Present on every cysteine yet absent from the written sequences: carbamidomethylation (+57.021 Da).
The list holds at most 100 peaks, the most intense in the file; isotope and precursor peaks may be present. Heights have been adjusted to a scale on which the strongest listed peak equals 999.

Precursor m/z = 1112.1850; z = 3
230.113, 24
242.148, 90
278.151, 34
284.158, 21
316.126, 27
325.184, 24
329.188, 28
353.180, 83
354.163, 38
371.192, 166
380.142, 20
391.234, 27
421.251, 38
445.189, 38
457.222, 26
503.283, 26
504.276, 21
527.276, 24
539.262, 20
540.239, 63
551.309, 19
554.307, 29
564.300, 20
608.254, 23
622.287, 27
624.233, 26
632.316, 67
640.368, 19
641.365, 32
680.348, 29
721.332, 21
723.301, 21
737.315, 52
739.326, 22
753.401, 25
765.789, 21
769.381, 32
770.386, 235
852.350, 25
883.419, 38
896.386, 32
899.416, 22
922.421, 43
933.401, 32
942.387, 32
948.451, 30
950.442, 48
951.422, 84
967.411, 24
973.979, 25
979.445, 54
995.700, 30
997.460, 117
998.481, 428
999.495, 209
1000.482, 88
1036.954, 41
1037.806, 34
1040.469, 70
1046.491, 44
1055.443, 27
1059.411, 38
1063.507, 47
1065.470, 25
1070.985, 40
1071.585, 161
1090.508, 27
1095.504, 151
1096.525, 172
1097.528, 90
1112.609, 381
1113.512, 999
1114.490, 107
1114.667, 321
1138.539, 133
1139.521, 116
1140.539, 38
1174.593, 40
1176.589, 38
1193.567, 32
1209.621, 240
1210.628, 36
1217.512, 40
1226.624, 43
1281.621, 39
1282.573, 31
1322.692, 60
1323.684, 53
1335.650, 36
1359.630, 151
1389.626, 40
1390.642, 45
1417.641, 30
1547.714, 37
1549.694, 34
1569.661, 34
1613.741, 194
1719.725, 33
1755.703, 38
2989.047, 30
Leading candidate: QLEWSETTDDADHDQQLILVNNHEENIK (prob. 90%)
PTMs: none; Precursor error: -1.6 ppm; Share of listed intensity explained: 21%; Backbone bonds with an ion: 12 of 27; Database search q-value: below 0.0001; Protein match: Eukaryotic translation initiation factor 3 subunit K (G4LUZ0); Organism: Schistosoma mansoni; Order not fixed by the main ion series: Q1-L2, S5-E6, T7-L17, E25-K28
Peaks accounted for: 242.148 = b2 | 353.180 = b3-H2O | 354.163 = b3-NH3 | 371.192 = b3 | 503.283 = y4 | 539.262 = b4-H2O | 540.239 = b4-NH3 | 632.316 = y5 | 769.381 = y6 | 883.419 = y7 | 979.445 = y8-H2O | 997.460 = y8 | 1096.525 = y9 | 1097.528 = y9 M+1 | 1209.621 = y10 | 1210.628 = y10 M+1 | 1281.621 = y22 2+ | 1322.692 = y11 | 1323.684 = y11 M+1 | 1389.626 = y24 2+

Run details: Sample species: Schistosoma mansoni. The peptides come from proteins digested with trypsin.